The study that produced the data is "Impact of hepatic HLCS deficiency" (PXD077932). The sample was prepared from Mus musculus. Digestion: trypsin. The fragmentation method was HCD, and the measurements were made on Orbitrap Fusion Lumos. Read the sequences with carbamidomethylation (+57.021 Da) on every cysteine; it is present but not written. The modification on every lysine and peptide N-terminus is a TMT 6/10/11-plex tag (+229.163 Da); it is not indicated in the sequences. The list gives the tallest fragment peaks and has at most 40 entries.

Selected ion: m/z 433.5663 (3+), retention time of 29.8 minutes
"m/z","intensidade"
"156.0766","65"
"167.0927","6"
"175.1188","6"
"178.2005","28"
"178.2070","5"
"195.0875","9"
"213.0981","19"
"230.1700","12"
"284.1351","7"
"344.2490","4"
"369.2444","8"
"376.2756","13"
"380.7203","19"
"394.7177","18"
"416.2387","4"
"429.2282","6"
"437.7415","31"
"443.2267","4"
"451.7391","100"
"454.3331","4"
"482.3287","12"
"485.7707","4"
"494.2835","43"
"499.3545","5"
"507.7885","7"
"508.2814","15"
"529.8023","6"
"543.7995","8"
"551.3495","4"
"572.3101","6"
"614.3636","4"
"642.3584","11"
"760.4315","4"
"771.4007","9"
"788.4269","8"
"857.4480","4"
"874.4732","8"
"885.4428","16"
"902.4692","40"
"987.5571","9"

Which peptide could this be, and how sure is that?
RLCENIAGH, 0.99

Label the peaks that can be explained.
{"y1": 156.0766, "y2-H2O": 195.0875, "y2": 213.0981, "cleaved tag": 230.1700, "y3": 284.1351, "b4^2": 394.7177, "b5-NH3^2": 443.2267, "b5^2": 451.7391, "b2-NH3": 482.3287, "b2": 499.3545, "b6^2": 508.2814, "b7^2": 543.7995, "b8^2": 572.3101, "b3-NH3": 642.3584, "a4": 760.4315, "b4-NH3": 771.4007, "b4": 788.4269, "a5": 874.4732, "b5-NH3": 885.4428, "b5": 902.4692}

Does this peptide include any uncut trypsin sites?
Number missed: 1, directly after R1.

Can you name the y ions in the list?
y1, y2 and y3.

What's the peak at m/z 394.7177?
That's b4^2 at m/z 394.7177, in other words the first 4 residues (RLCE), charge 2+.